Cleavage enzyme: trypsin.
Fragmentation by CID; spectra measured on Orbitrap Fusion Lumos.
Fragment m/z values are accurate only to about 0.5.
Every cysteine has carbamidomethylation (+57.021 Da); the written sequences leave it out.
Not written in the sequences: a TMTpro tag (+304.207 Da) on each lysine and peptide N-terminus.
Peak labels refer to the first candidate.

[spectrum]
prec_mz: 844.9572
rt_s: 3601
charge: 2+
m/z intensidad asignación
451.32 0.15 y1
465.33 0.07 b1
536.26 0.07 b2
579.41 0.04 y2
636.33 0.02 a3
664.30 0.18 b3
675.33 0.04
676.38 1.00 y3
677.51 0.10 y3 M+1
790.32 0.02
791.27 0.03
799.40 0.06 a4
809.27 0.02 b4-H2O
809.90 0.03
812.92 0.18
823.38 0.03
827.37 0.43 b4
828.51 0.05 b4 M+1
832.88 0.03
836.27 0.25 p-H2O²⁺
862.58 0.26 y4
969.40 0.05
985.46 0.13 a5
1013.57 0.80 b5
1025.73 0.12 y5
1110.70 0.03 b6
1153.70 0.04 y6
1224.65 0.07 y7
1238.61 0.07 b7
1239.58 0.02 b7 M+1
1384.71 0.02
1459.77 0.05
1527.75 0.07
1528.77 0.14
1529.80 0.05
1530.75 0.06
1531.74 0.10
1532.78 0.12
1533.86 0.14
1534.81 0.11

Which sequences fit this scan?
  CAQYWPQK (firm, 99%)